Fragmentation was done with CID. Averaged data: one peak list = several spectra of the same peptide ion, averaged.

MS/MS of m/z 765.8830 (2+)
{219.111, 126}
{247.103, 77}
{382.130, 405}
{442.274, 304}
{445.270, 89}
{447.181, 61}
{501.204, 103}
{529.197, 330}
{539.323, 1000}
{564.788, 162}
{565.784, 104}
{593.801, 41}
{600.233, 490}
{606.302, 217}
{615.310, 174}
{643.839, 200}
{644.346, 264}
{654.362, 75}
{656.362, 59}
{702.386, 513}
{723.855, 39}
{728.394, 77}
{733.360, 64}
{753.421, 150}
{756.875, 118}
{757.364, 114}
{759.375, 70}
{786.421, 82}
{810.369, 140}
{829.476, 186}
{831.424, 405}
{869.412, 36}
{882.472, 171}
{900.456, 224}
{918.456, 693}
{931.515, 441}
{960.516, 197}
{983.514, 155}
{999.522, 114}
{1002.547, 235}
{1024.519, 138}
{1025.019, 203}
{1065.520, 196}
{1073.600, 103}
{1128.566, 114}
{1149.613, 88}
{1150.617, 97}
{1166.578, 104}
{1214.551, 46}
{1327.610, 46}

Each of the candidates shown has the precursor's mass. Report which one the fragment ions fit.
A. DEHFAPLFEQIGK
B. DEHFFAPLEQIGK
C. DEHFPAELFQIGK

A.

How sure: high
Peak annotations: 382.130 [b(3)]; 445.270 [y(4)]; 501.204 [a(4)]; 529.197 [b(4)]; 600.233 [b(5)]; 615.310 [int(PLFEQ)]; 643.839 [y(11)++]; 644.346 [y(11)++ 13C]; 728.394 [int(PLFEQI)]; 756.875 [precursor-H2O++]; 757.364 [precursor-NH3++]; 810.369 [b(7)]; 931.515 [y(8)]; 1002.547 [y(9)]; 1149.613 [y(10)]; 1150.617 [y(10) 13C]; 1327.610 [b(11)]